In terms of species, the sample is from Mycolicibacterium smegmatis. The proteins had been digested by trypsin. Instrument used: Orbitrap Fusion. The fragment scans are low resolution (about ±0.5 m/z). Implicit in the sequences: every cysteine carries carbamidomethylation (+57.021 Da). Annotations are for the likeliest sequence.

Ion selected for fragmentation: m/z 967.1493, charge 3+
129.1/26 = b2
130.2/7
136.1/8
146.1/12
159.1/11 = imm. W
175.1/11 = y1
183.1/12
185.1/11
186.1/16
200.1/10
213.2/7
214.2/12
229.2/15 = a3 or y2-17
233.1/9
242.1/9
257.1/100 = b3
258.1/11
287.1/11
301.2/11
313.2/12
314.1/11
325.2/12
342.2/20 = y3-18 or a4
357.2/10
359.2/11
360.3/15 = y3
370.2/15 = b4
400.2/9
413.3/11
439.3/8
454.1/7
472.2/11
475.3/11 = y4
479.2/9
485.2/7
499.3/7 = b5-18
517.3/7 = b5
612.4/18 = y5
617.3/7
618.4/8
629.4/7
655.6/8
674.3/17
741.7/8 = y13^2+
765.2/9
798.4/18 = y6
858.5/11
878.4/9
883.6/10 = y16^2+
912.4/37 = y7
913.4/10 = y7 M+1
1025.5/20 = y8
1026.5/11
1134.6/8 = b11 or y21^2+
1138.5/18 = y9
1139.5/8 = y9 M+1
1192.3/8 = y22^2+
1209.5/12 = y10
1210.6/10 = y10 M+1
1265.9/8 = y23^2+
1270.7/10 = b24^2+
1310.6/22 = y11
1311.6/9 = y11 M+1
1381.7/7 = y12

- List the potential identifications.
  AGQIFDDTSAQLVATATALLNWHDNAR
Match probability: 99%
Alternative assignments: n/a

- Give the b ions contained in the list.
  b2, b3, b4, b5 and b24.

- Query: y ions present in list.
  y1, y3, y4, y5, y6, y7, y8, y9, y10, y11, y12, y13, y16, y22 and y23.

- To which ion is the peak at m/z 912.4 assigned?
  m/z 912.4 corresponds to y7, i.e. the last 7 residues (NWHDNAR), charge 1+.

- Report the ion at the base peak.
  m/z 257.1 is b3: the first 3 residues (AGQ), charge 1+.